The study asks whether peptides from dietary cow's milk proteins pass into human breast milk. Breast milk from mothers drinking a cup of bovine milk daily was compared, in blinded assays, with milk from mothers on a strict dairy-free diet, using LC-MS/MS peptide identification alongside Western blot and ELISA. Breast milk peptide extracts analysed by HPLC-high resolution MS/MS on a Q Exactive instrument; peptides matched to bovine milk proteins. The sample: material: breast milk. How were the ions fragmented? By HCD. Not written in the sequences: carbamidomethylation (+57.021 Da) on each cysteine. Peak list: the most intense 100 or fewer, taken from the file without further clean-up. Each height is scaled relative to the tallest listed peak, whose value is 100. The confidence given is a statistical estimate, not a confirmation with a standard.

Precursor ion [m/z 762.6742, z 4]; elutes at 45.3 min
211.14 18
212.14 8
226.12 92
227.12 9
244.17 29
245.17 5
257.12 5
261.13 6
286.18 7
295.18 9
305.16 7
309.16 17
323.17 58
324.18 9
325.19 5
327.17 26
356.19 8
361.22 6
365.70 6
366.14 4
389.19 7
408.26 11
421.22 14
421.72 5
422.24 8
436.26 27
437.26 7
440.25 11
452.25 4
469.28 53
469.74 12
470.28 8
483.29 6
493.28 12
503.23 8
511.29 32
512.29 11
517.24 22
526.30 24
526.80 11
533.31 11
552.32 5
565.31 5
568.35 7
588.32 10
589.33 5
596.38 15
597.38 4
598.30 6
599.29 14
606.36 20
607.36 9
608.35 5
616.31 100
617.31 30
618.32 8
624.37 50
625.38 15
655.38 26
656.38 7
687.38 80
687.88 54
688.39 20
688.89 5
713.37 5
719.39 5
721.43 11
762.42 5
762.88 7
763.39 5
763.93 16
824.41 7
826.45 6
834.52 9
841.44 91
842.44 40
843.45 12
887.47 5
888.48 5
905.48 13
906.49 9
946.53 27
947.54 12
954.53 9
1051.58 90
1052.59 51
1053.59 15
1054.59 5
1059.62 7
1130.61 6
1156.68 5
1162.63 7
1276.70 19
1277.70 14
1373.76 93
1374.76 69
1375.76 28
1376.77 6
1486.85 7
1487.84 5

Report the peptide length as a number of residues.
It has 27 residues.

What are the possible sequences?
LM(ox)QQVPQPIPQTLALPPQPLWSVPQPK - secure, 99%

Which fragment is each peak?
616.31: b5; 1373.76: y12; 226.12: PQ internal; 1051.58: y9; 687.38: y12^2; 1374.76: y12 13C; 323.17: PQP internal; 687.88: y12^2 13C; 469.28: y4; 1052.59: y9 13C; 624.37: PQTLAL internal; 511.29: PQTLA internal; 617.31: b5 13C; 244.17: y2; 1375.76: y12 13C2; 436.26: PQPI internal; 327.17: PQT internal; 655.38: y6; 526.30: y9^2; 517.24: b4; 688.39: y12^2 13C2; 1276.70: y11; 211.14: PI internal; 309.16: PQT-18 internal; 625.38: PQTLAL internal 13C; 1053.59: y9 13C2; 599.29: b5-17; 1277.70: y11 13C; 512.29: PQTLA internal 13C; 533.31: PQPIP internal; 526.80: y9^2 13C; 440.25: IPQT internal; 588.32: a5; 227.12: PQ internal 13C; 324.18: PQP internal 13C; 470.28: y4 13C; 422.24: VPQP internal; 618.32: b5 13C2; 356.19: QQV internal; 503.23: M(ox)QQV internal; 568.35: y5; 1486.85: y13; 286.18: TLA internal; 437.26: PQPI internal 13C; 1162.63: y10-17; 656.38: y6 13C; 389.19: b3; 1376.77: y12 13C3; 261.13: b2; 598.30: b5-18; 1130.61: b10-18; 1487.84: y13 13C; 719.39: PPQPLW internal; 552.32: b5-64; 1054.59: y9 13C3; 257.12: QQ internal; 245.17: y2 13C; 688.89: y12^2 13C3; 713.37: b6; 589.33: a5 13C; 325.19: b3-64; 452.25: y4-17